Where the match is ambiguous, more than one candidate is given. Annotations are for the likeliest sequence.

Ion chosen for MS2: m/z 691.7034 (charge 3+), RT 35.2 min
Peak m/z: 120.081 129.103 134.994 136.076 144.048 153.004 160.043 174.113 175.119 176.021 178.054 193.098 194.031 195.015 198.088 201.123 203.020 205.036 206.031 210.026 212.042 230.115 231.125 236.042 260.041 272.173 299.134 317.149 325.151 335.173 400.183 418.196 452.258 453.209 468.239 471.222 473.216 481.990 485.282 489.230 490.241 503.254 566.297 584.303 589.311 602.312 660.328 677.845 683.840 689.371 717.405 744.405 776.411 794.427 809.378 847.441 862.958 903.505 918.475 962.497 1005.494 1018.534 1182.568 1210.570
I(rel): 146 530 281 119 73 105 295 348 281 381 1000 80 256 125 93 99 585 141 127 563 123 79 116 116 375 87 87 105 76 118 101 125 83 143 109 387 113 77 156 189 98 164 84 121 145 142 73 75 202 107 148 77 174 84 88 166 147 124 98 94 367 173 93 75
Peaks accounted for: y1 +R (175.119), y2 +P (272.173), y3 +W(diox) (490.241), y4 +V (589.311), y5 +K (717.405), y7 +SV (903.505), y7++ (452.258), y8 +D (1018.534), y13++ (794.427), y14++ +H (862.958), y3-NH3 (473.216), b4-H2O (468.239), a2 (193.098), Y immonium (136.076)
Candidate: GYKHTLNQIDSVKVW(diox)PR (probable)
Modified residues: dioxidation on W15
Intensity explained: 16%
Cleavages seen: 9 of 16
Source protein: Alpha-2-HS-glycoprotein (AHSG, P12763)
Protein positions: 55-71
Order not shown by the fragments: G1-K3, T5-I9, S11-V12

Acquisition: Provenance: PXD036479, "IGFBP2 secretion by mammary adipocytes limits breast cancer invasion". Sample species: Homo sapiens. Sample conditions: material: conditioned medium; extract: GFP-trap immunoprecipitation after DTBP cross-linking. Digestion was done with trypsin. Fragment spectra were generated by HCD and measured on Q Exactive HF.